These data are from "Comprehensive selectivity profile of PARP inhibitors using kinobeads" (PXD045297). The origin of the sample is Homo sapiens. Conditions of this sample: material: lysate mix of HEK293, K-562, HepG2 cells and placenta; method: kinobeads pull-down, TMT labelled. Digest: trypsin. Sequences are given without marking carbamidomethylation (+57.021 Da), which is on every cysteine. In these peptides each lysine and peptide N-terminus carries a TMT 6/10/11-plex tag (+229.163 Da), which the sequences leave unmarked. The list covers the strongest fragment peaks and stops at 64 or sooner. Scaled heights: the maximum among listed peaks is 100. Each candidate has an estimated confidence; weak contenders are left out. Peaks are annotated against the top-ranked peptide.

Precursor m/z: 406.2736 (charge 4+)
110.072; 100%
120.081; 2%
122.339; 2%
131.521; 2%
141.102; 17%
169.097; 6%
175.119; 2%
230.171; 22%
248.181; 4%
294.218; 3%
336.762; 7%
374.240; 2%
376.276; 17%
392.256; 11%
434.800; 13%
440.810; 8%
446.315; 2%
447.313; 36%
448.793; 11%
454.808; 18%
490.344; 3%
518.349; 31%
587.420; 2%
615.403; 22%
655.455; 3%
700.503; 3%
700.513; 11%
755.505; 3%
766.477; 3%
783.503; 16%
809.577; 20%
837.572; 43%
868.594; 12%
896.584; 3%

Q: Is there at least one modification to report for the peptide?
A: None to report.

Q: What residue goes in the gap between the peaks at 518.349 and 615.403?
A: A difference of 97.054 is observed; it matches proline (P), residue mass 97.053.

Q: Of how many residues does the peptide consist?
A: 9 amino acid residues.

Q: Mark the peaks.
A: y1 at 376.28 | y2 at 447.31 | y3 at 518.35 | y4 at 615.40 | b1(2+) at 294.22 | b2 at 700.51 | b3 at 837.57 | b4(2+) at 454.81 | a3 at 809.58 | internal PA-CO at 141.10 | internal PA at 169.10 | imm H at 110.07 | intact tag at 230.17

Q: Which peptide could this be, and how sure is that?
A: KLHAVPAAK
Assignment confidence: 0.99